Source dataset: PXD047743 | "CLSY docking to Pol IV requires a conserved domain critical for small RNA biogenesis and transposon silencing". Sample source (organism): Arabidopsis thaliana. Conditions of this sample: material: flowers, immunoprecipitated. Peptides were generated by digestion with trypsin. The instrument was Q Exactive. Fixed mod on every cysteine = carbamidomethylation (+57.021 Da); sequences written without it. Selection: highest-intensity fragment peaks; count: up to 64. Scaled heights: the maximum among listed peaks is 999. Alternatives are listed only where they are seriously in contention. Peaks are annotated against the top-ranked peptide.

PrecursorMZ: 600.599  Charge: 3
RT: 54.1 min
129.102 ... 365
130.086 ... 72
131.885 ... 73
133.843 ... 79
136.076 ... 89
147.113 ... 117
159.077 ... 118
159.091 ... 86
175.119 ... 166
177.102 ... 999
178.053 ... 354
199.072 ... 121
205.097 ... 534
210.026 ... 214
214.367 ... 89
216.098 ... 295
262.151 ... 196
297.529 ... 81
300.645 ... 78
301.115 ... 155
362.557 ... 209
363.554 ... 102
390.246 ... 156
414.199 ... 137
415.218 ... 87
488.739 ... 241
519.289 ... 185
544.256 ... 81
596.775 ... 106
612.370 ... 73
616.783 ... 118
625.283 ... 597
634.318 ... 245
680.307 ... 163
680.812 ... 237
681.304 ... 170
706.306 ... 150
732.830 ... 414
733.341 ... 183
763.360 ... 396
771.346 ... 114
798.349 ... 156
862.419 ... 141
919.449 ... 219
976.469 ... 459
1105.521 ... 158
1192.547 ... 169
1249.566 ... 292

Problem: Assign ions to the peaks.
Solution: 175.119 is y(1) +R, 262.151 is y(2) +S, 390.246 is y(3) +K, 519.289 is y(4) +E, 634.318 is y(5) +D, 763.360 is y(6) +E, 862.419 is y(7) +V, 919.449 is y(8) +G, 976.469 is y(9) +G, 488.739 is y(9)++, 1105.521 is y(10) +E, 1192.547 is y(11) +S, 596.775 is y(11)++, 1249.566 is y(12) +G, 625.283 is y(12)++, 732.830 is y(14)++ +SQ, 798.349 is y(15)++ +M, 205.097 is b(2) +GF, 544.256 is y(10)-H2O++, 616.783 is y(12)-NH3++, 680.307 is y(13)-H2O++, 680.812 is y(13)-NH3++, 177.102 is a(2), 216.098 is SQ internal

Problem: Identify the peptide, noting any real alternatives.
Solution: GFMSQGSEGGVEDEKSR
Confidence: 0.99
Next best: n/a

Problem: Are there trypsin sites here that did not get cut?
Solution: The peptide has 1, after K15.

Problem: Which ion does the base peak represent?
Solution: Ion a(2) is the peak at m/z 177.102: the first 2 residues (GF), charge 1+, minus CO.

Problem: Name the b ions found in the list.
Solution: b2.